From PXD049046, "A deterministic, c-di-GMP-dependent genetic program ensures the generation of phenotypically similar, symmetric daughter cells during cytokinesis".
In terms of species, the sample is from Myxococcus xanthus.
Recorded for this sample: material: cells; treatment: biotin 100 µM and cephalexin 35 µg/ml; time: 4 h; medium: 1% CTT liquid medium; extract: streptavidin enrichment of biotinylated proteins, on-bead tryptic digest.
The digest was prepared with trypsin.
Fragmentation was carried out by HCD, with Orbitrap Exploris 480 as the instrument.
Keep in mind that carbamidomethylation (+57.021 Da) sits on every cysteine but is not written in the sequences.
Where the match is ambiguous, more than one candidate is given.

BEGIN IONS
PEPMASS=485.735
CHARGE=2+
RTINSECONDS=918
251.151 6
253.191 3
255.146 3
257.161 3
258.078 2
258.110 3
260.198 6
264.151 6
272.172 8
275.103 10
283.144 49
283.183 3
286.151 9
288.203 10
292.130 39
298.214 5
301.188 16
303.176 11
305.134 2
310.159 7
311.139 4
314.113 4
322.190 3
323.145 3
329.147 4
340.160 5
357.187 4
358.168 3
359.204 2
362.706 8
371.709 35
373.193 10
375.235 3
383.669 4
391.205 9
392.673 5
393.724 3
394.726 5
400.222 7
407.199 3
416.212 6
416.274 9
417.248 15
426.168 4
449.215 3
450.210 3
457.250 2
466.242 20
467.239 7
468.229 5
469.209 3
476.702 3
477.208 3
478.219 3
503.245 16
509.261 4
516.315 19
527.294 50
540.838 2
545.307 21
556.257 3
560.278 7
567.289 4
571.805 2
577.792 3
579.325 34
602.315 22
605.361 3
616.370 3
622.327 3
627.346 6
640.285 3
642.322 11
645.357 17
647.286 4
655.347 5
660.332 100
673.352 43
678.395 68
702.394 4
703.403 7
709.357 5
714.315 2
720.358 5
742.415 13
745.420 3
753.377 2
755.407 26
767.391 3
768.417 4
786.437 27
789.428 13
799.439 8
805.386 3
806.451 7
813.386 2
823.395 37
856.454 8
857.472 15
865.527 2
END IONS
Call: FYDELQR [90%]
Modifications: none | Chemical formula: C44H63N11O14 | Calculated monoisotopic mass: 969.4556 Da | Intensity explained: 29% | Backbone bonds with an ion: 4 of 6 | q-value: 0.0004
Annotated peaks:
y2	303.176
y4	545.307
y5	660.332
y6	823.395
b2	311.139
b3	426.168
y2-NH3	286.151
y4-H2O	527.294
y4-H2O^2+	264.151
y5-H2O	642.322
y6-H2O	805.386
a2	283.144